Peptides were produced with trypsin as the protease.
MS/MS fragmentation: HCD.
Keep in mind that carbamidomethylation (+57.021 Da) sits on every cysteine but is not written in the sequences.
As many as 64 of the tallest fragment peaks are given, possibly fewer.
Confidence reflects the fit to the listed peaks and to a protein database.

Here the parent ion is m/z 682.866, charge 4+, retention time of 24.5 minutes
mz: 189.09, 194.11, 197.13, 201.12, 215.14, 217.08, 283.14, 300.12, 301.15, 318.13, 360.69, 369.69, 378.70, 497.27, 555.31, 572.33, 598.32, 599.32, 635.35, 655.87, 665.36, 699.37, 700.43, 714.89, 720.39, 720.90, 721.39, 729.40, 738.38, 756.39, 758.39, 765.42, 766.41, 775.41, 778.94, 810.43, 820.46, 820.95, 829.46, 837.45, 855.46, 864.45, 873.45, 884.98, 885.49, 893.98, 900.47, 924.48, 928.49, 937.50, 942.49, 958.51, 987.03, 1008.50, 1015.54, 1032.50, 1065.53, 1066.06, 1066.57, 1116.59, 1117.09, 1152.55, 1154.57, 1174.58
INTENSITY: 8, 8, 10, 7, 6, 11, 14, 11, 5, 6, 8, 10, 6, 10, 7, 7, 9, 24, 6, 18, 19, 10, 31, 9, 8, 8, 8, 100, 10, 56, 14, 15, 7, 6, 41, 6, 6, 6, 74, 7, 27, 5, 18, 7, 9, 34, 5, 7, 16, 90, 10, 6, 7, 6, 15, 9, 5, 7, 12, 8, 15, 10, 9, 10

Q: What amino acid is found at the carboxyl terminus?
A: Lysine (K)

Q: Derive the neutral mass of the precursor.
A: Neutral mass: 2727.435 Da; formula: (m/z − 1.00728) × 4.

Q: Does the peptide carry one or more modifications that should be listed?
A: Yes, specifically deamidation on N1.

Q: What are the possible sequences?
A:
1. N(+0.98)GKPVTTGVSETVFLPREDHLFRK (firm)

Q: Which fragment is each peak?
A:
729.40	y11 2+
937.50	y15 2+
829.46	y13 2+
756.39	b8
778.94	y12 2+
893.98	y14 2+
700.43	y5
855.46	b9
599.32	y9 2+
655.87	y10 2+
928.49	y15-H2O 2+
1117.09	y19 2+ 13C
1015.54	y17 2+
283.14	b3-H2O
1066.57	y18 2+ 13C
300.12	SET-H2O internal
217.08	SE internal
497.27	b5
369.69	b8-H2O 2+
738.38	b8-H2O
197.13	PV internal
699.37	b7
942.49	b10
1154.57	b12-H2O
885.49	y14-H2O 2+ 13C
598.32	b6
720.90	y11-NH3 2+
1116.59	y19 2+
189.09	SE-CO internal
1066.06	y18 2+
201.12	VT internal
555.31	PVTTGV internal
924.48	b10-H2O
987.03	y16 2+
766.41	b15 2+
884.98	y14-H2O 2+
837.45	b9-H2O
820.95	y13-NH3 2+
318.13	SET internal
378.70	b8 2+
820.46	y13-H2O 2+
301.15	b3

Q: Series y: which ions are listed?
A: y5, y9, y10, y11, y12, y13, y14, y15, y16, y17, y18 and y19.

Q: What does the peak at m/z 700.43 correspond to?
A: The m/z 700.43 peak is y5, meaning the last 5 residues (HLFRK), charge 1+.